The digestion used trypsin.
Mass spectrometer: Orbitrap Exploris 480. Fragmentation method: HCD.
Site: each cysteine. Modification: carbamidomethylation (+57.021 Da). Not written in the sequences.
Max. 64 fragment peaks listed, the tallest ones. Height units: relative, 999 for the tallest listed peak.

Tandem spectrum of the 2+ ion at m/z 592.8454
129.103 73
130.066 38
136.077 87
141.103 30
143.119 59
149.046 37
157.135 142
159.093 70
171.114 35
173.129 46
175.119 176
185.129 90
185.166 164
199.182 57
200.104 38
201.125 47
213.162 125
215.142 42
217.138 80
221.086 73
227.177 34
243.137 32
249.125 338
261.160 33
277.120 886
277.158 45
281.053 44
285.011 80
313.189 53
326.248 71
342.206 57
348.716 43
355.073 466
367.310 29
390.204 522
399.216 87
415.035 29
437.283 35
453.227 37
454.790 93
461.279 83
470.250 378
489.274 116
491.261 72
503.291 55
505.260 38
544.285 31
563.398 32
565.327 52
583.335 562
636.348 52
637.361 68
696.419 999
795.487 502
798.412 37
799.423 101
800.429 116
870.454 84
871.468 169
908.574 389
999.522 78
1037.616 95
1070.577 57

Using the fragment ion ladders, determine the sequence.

The precursor at m/z 592.8454, charge 2+, has a neutral mass of 1183.676 Da.

y series, read from the C-terminus, starting from water plus a proton (19.018):
y1 175.119: +156.101 = R
y3 399.216: +224.097 = possibly H + S (order not shown)
y4 470.250: +71.034 = A
y5 583.335: +113.085 = L/I
y6 696.419: +113.084 = L/I
y7 795.487: +99.068 = V
y8 908.574: +113.087 = L/I
y9 1037.616: +129.042 = E
Gap from the last y ion to MH+: 147.07 = F

The b series is read from the N-terminus and starts from a proton (1.007):
b2 277.120: +276.113 = possibly E + F (order not shown)
b3 390.204: +113.084 = L/I
b4 489.274: +99.070 = V

Sequence with mass gaps: FELVLLA<gap 224.097>R. Any L could be I.

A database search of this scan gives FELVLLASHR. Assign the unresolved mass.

Gap 224.097 -> SH (224.091)
Whole peptide: calculated 1183.671 Da, measured 1183.676.

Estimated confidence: 99%
Assignments: int LA-28 157.135, y1 175.119, int LA 185.129, int LV-28 185.166, int LL-28 199.182, int LV 213.162, int EL-28 215.142, int LL 227.177, int EL 243.137, a2 249.125, b2 277.120, int LVL 326.248, int ELV 342.206, y6^2 348.716, b3 390.204, y3 399.216, y4-17 453.227, y8^2 454.790, a4 461.279, y4 470.250, b4 489.274, y5-18 565.327, y5 583.335, y6 696.419, y7 795.487, y8 908.574, y9 1037.616